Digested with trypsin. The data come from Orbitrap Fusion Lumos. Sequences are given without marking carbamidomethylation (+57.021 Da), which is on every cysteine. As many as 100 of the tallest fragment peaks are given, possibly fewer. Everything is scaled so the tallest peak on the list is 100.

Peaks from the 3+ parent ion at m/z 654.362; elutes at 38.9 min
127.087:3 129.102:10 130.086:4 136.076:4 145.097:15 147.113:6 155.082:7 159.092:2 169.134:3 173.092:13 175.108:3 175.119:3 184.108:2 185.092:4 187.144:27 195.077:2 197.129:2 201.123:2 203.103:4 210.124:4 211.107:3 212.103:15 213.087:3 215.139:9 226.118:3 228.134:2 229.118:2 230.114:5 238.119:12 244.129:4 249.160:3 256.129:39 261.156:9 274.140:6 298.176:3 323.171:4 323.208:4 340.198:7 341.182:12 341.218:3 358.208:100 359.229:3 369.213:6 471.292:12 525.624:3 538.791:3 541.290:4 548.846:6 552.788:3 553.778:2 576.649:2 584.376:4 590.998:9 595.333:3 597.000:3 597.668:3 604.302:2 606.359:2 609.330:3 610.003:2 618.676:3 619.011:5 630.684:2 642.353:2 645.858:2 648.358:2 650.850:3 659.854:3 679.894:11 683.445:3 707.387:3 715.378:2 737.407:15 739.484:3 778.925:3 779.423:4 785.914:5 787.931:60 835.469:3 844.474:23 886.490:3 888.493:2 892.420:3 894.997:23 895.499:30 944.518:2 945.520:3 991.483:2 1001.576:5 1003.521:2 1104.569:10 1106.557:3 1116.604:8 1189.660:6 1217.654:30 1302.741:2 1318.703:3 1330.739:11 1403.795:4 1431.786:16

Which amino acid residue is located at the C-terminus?
Lysine (K)

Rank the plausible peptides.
{"ATTITDFDRKEVIIPNK": 0.99}

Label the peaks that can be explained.
147.113,y1
261.156,y2
358.208,y3
471.292,y4
584.376,y5
683.445,y6
548.846,y9++
606.359,y10++
679.894,y11++
737.407,y12++
787.931,y13++
844.474,y14++
894.997,y15++
597.000,y15+++
945.520,y16++
630.684,y16+++
173.092,b2
274.140,b3
129.102,y1-H2O
130.086,y1-NH3
244.129,y2-NH3
340.198,y3-H2O
341.182,y3-NH3
778.925,y13-H2O++
779.423,y13-NH3++
835.469,y14-H2O++
886.490,y15-NH3++
155.082,b2-H2O
256.129,b3-H2O
369.213,b4-H2O
145.097,a2
648.358,precursor-H2O+++
175.108,internal TT-CO
184.108,internal PN-CO
185.092,internal TT-H2O
187.144,internal TI-CO
197.129,internal TI-H2O
201.123,internal EV-CO
203.103,internal TT
211.107,internal EV-H2O
212.103,internal PN
215.139,internal TI
229.118,internal EV
895.499,y15++ isotope